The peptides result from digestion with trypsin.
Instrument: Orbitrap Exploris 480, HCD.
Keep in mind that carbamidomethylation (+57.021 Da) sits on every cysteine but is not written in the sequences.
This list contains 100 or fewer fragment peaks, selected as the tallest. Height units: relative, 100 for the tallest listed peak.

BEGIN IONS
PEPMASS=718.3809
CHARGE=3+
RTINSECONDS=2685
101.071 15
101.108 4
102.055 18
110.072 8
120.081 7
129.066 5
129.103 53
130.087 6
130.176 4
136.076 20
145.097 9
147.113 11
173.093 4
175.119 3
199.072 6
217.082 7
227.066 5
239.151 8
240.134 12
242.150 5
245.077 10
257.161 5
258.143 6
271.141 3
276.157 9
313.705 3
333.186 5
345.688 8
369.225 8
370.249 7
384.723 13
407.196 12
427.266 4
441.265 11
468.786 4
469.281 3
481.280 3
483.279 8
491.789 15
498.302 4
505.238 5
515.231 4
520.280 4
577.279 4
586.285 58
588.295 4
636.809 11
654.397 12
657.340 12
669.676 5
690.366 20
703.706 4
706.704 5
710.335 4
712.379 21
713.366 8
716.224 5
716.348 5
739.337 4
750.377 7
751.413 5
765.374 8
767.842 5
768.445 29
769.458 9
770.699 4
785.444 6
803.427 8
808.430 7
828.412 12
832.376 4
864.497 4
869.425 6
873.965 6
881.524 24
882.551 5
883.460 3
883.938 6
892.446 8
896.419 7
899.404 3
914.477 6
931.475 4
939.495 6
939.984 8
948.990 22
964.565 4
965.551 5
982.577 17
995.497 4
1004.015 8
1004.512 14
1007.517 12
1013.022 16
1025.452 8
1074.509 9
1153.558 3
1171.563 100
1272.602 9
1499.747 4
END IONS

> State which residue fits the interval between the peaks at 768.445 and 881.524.
That is a gap of 113.079, so it matches leucine or isoleucine (L/I) (residue mass 113.084).

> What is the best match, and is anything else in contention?
KQLQGVNLTPCEKHIMEK (99%)

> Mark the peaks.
{"101.07": "imm Q", "101.11": "a1", "102.06": "imm E", "110.07": "imm H", "120.08": "b2-H2O^2", "129.10": "y1-H2O", "130.09": "y1-NH3", "147.11": "y1", "239.15": "b2-H2O", "240.13": "b2-NH3", "242.15": "internal QL", "257.16": "b2", "258.14": "y2-H2O", "271.14": "internal GVN", "276.16": "y2", "370.25": "b3", "384.72": "b7^2", "407.20": "y3", "441.27": "b8^2", "481.28": "b4-NH3", "483.28": "b9-NH3^2", "491.79": "b9^2", "498.30": "b4", "515.23": "internal PCEK", "520.28": "y4", "577.28": "y9-H2O^2", "586.29": "y9^2", "636.81": "y10^2", "654.40": "b6", "657.34": "y5", "712.38": "precursor-H2O^3", "750.38": "y12^2", "751.41": "b7-NH3", "765.37": "internal PCEKHI", "768.45": "b7", "785.44": "y6", "808.43": "b14-H2O^2", "828.41": "y14^2", "864.50": "b8-NH3", "873.97": "b15^2", "881.52": "b8", "883.94": "y15-NH3^2", "892.45": "y15^2", "914.48": "y7", "939.50": "b16^2", "939.98": "y16-H2O^2", "948.99": "y16^2", "964.57": "b9-H2O", "965.55": "b9-NH3", "982.58": "b9", "995.50": "b17-NH3^2", "1004.02": "b17^2", "1004.51": "y17-NH3^2", "1013.02": "y17^2", "1074.51": "y8", "1153.56": "y9-H2O", "1171.56": "y9", "1272.60": "y10", "1499.75": "y12"}

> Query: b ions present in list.
b2, b3, b4, b6, b7, b8, b9, b15, b16 and b17.

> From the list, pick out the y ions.
y1, y2, y3, y4, y5, y6, y7, y8, y9, y10, y12, y14, y15, y16 and y17.

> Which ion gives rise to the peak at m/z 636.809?
m/z 636.809: y10^2, the last 10 residues (TPCEKHIMEK), charge 2+.

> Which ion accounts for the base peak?
The peak at m/z 1171.563 comes from y9, that is, the last 9 residues (PCEKHIMEK), charge 1+.